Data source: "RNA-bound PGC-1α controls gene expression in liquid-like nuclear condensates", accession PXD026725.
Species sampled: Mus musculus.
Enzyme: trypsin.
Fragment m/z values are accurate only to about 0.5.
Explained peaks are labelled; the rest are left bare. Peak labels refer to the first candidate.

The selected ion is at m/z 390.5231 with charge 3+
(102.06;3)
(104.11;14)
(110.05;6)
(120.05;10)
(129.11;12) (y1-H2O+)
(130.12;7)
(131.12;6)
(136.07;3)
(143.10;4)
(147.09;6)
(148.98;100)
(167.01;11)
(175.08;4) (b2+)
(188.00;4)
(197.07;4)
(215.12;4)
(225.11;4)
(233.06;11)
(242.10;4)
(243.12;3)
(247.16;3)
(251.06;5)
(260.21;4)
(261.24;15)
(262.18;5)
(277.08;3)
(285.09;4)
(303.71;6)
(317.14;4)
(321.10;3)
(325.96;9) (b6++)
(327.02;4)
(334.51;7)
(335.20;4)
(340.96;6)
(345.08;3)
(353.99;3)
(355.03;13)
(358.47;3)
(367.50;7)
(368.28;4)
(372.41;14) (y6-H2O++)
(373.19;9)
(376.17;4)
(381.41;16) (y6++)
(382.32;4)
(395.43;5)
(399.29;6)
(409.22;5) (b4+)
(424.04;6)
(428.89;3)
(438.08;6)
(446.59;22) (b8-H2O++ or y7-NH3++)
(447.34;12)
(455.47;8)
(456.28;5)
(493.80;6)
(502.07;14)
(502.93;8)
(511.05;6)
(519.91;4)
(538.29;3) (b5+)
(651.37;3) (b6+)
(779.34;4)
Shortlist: {"SSSM[Oxidation]EIC[Carbamidomethyl]VIK": "confident"}
Molecular formula: C47H84N12O18S2
Error: +0.6 ppm
Backbone bonds with an ion: 4 of 9
Protein: Protocadherin-19 (Pcdh19, Q80TF3)
Residues: 107-116
Organism: Mus musculus
Observed mass: 1168.547 Da
Order not fixed by the main ion series: S3-M4, C7-K10